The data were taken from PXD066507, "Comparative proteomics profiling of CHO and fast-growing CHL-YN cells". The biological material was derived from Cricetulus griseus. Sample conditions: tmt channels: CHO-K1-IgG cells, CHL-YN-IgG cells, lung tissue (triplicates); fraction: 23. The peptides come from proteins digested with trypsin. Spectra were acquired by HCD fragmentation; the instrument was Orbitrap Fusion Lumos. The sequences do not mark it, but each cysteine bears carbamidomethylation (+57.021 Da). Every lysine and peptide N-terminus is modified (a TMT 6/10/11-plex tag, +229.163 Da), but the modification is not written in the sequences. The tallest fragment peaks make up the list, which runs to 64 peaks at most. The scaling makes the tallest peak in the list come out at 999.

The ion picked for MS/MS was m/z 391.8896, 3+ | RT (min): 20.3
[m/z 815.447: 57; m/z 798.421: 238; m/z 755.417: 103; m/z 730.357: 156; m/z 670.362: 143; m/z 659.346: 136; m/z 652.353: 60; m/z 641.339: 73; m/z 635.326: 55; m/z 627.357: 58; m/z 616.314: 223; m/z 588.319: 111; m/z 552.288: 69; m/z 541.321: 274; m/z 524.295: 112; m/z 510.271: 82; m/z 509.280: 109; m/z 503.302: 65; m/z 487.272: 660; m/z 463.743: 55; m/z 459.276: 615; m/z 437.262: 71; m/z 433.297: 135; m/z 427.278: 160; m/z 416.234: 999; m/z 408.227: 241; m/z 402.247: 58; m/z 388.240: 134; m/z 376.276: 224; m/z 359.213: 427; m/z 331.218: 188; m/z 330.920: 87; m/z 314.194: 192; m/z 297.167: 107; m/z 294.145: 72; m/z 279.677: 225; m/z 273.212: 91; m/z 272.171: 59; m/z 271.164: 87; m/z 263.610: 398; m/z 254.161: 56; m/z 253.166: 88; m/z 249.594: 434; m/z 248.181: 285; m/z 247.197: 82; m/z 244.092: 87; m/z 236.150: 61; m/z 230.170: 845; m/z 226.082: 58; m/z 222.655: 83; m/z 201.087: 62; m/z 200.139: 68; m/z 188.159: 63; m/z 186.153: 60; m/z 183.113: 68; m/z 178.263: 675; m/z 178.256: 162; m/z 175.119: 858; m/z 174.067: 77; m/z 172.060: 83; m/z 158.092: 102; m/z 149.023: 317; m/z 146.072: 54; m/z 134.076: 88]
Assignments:
mz,ion
175.119,y1 +R
331.218,y2 +R
222.655,y3^2 +L
279.677,y4^2 +N
815.447,y7 +GAE
408.227,y7^2
359.213,b1 +E
416.234,b2 +G
487.272,b3 +A
616.314,b4 +E
730.357,b5 +N
158.092,y1-NH3
314.194,y2-NH3
427.278,y3-NH3
541.321,y4-NH3
271.164,y4-NH3^2
670.362,y5-NH3
798.421,y7-NH3
388.240,a2
459.276,a3
588.319,a4
201.087,internal AE
226.082,internal EN-H2O
244.092,internal EN
230.170,cleaved tag
Top hit: EGAENLRR, probability 0.99
Mass error: +0.4 ppm
Backbone bonds with an ion: 7 of 7
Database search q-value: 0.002
Residues the ladder does not order: none